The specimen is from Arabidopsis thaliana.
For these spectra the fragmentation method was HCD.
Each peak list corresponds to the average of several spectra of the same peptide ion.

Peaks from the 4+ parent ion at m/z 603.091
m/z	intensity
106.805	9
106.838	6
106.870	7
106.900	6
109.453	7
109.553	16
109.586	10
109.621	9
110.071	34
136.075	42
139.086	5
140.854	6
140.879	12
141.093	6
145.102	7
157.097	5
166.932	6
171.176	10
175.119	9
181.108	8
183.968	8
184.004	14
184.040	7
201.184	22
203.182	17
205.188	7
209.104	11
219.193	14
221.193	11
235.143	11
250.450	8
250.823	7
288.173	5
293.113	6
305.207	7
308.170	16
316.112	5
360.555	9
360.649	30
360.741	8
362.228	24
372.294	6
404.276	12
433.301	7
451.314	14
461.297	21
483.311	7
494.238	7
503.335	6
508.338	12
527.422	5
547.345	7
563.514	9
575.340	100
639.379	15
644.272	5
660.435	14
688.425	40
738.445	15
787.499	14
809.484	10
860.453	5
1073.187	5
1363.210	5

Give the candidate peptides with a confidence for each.
(+304.21)-GVNLVVYEGEVHAVMGK(+304.21) (confidence 99%)

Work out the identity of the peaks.
110.071  imm(H)
136.075  imm(Y)
181.108  internal HA-CO
209.104  internal HA
293.113  internal YE
305.207  cleaved tag
308.170  internal VHA
316.112  internal EGE
362.228  b1
433.301  a2
451.314  y1
461.297  b2
508.338  y2
547.345  a3
575.340  b3
639.379  y3
660.435  a4
688.425  b4
738.445  y4
787.499  b5
809.484  y5

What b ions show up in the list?
b1, b2, b3, b4 and b5.

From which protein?
ABC transporter I family member 6, chloroplastic (ABCI6, Q9CAF5), residues 111 to 127.

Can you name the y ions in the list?
y1, y2, y3, y4 and y5.